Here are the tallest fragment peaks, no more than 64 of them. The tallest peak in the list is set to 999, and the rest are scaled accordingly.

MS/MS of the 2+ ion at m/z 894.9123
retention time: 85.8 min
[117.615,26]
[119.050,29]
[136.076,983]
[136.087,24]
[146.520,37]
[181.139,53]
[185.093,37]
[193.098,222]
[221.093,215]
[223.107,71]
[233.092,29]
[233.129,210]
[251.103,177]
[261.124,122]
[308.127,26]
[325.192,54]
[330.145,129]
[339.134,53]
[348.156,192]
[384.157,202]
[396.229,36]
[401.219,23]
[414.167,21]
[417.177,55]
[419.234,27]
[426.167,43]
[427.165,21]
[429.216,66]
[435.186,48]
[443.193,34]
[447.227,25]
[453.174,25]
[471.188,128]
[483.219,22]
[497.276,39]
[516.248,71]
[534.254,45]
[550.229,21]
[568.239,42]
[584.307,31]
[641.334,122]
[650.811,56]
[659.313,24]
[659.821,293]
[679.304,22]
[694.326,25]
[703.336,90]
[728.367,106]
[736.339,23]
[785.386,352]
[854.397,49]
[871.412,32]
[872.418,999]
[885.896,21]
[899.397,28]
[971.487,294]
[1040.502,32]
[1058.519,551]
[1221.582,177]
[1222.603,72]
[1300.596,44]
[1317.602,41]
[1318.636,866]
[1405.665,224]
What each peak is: y1+ +R[Label:13C(6)] (181.139); y3+ +GS (325.192); y4+ +A (396.229); y5+ +T (497.276); y6+ +S (584.307); y7+ +G (641.334); y8+ +S (728.367); y9+ +G (785.386); y10+ +S (872.418); y11+ +V (971.487); y12+ +S (1058.519); y13+ +Y (1221.582); y14+ +P (1318.636); y14++ (659.821); y15+ +S (1405.665); y15++ (703.336); b2+ +GY (221.093); b3+ +Y (384.157); b4+ +S (471.188); b5+ +P (568.239); y10-H2O+ (854.397); y12-H2O+ (1040.502); y14-H2O++ (650.811); y15-H2O++ (694.326); b4-H2O+ (453.174); b5-H2O+ (550.229); b8-H2O+ (899.397); a2+ (193.098); a4+ (443.193); precursor-H2O++ (885.896); int. SP (185.093); int. YS-CO (223.107); int. YS-H2O (233.092); int. PY-CO (233.129); int. YS (251.103); int. PY (261.124); int. YSP-H2O (330.145); int. YSP (348.156); int. YYS (414.167); int. SPYS (435.186); int. PYSV (447.227); int. PYSVS (534.254); Imm-Y (136.076)
Candidates, best first:
#1 GYYSPYSVSGSGSTAGSR[Label:13C(6)]: 99%
Modified residues: a heavy SILAC label on R18 | Elemental formula: C70[13C]6H111N21O29 | Monoisotopic mass: 1787.8058 Da | Mass error: +2.4 ppm | Intensity explained: 91% | Species: Homo sapiens | Observed mass: 1787.810 Da | Stretches of unproven order: G1-Y2, G16-S17

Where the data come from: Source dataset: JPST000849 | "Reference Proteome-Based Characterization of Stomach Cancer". Sample origin: Homo sapiens. Experimental condition: strain: MKN-74; material: cells; health: stomach cancer; fraction: fraction 7. The proteins had been digested by trypsin. Instrument: Q Exactive; fragmentation: HCD.